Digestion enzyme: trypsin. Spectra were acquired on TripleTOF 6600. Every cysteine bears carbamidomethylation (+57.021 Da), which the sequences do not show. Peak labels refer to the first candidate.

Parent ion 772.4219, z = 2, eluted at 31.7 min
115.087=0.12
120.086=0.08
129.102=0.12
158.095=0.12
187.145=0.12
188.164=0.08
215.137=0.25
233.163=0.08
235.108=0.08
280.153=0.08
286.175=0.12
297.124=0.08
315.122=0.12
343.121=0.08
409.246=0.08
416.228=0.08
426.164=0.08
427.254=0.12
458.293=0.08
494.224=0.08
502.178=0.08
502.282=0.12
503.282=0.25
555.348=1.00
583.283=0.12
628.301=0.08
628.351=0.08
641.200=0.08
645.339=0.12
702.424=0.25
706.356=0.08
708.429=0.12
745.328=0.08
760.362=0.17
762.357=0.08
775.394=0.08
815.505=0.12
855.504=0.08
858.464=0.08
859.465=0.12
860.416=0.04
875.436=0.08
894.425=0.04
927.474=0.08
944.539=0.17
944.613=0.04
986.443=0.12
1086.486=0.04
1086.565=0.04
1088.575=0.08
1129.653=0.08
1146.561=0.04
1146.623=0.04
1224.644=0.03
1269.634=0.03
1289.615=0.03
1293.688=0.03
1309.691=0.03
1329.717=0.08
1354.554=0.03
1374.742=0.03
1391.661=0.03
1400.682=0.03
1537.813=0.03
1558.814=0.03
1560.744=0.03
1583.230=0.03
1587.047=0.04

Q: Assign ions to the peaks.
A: 129.102 y(1)-H2O, 187.145 a(2), 215.137 b(2), 286.175 b(3), 409.246 internal-PPLT, 458.293 y(4), 555.348 y(5), 583.283 b(6)-NH3, 702.424 y(6), 815.505 y(7), 944.539 y(8), 1086.565 b(10), 1329.717 y(12)

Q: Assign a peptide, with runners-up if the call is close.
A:
1) TLAENAELFPPLTK (confidence 0.99)

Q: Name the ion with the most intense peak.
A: It is y(5) at m/z 555.348: the last 5 residues (PPLTK), charge 1+.